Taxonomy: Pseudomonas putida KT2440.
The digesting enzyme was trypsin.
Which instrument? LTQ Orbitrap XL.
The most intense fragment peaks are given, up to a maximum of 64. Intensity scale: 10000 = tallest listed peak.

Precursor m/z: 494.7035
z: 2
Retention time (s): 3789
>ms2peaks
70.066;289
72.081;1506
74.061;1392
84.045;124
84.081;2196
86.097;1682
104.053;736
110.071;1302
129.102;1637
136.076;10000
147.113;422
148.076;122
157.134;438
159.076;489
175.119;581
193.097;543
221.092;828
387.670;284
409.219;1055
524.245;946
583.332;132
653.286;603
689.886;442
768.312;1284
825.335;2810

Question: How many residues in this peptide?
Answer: Residue count: 8.

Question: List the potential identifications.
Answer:
* YGDEDFSR (0.99)

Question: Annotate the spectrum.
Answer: 175.119 [y_1]; 409.219 [y_3]; 524.245 [y_4]; 653.286 [y_5]; 768.312 [y_6]; 825.335 [y_7]; 221.092 [b_2]; 193.097 [a_2]; 84.045 [imm E-H2O]; 136.076 [imm Y]

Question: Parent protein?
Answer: Pseudouridine synthase (rluC, A0A140FW35), residues 264 to 271.

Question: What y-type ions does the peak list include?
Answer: y1, y3, y4, y5, y6 and y7.

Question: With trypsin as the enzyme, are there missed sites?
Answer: None were missed.